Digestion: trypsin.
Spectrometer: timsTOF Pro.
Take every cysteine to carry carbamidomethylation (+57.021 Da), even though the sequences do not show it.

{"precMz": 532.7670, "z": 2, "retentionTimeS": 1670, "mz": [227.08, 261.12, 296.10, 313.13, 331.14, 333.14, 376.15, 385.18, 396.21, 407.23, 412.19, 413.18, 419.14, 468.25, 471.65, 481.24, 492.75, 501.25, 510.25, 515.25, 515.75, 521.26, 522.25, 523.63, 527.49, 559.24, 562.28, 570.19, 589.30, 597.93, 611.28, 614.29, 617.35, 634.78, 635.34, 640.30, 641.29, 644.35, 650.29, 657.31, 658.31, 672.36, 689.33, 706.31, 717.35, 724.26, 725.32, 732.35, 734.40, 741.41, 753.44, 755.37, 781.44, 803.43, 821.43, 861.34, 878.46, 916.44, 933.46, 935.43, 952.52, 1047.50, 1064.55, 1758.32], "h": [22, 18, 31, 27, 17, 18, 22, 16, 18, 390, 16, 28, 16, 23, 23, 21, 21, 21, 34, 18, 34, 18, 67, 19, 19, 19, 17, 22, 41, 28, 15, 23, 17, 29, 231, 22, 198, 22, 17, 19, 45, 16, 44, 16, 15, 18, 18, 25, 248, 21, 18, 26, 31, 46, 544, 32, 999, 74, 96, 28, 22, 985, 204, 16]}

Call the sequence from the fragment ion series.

The precursor sits at m/z 532.7670 with charge 2+, so the neutral mass is 1063.519 Da.

Take water plus a proton (19.018) as the start and read the y series from the C-terminus:
y 407.23: +388.21 = a gap, left open
y 522.25: +115.02 = D
y 635.34: +113.09 = L/I
y 734.40: +99.06 = V
y 821.43: +87.03 = S
y 878.46: +57.03 = G
Spacing between the final y ion and MH+: 186.07 = W

b series | from N-terminus | start H+ (1.007):
b 331.14: +330.13 = a gap, left open
b 658.31: +327.17 = a gap, left open
b 755.37: +97.06 = P
Subtracting water and the last b ion from MH+: 291.15 = possibly K + Y

Reading, N- to C-terminus: WGSVLDP{291.15} (unresolved stretches are given as masses). Each L may be isoleucine.

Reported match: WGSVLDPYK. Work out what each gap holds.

291.15 Da is YK, whose residues add up to 291.158.
Peptide mass: 1063.534 Da (calculated).

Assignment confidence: 0.99
Identified fragments: 261.12 -> internal-PY; 313.13 -> b3-H2O; 331.14 -> b3; 376.15 -> internal-DPY; 407.23 -> y3; 412.19 -> b4-H2O; 522.25 -> y4; 635.34 -> y5; 640.30 -> b6-H2O; 658.31 -> b6; 734.40 -> y6; 755.37 -> b7; 803.43 -> y7-H2O; 821.43 -> y7; 878.46 -> y8